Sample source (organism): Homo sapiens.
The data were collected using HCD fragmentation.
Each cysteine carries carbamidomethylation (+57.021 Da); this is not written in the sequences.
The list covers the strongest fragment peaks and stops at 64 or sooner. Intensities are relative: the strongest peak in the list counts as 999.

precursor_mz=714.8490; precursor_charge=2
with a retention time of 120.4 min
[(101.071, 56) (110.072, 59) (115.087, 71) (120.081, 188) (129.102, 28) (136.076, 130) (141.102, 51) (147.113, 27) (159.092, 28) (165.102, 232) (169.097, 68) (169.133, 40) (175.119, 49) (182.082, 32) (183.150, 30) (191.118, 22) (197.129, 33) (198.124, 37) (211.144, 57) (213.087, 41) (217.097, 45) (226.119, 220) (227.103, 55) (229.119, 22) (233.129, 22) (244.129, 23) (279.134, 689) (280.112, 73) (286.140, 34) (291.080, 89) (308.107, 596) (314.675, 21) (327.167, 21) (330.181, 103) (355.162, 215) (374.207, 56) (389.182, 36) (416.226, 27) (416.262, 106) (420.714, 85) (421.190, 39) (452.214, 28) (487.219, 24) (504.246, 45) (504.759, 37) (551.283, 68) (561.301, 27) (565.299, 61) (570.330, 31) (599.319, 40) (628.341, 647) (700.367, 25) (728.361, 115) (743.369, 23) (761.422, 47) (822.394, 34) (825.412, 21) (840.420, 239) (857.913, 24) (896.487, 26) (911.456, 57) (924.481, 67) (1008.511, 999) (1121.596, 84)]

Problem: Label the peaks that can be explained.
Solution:
- immonium F, 120.08
- PA-CO internal, 141.10
- PA internal, 169.10
- y1, 175.12
- IP-CO internal, 183.15
- IP internal, 211.14
- PD internal, 213.09
- a2, 280.11
- DAV internal, 286.14
- b2, 308.11
- y6++, 314.68
- y4, 416.26
- y8++, 420.71
- b3, 421.19
- y10++, 504.76
- y11++, 561.30
- y6, 628.34
- y7, 743.37
- y8, 840.42
- y9, 911.46
- y10, 1008.51
- y11, 1121.60

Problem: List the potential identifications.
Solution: FCIPAPDPDAVAR [0.99]

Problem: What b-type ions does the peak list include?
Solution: b2 and b3.

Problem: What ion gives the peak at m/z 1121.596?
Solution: Peak m/z 1121.596 -> y11: the last 11 residues (IPAPDPDAVAR), charge 1+.

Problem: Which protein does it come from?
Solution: Envoplakin (EVPL, Q92817), residues 465 to 477.

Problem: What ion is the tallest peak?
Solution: The identity of the m/z 1008.511 peak is y10: the last 10 residues (PAPDPDAVAR), charge 1+.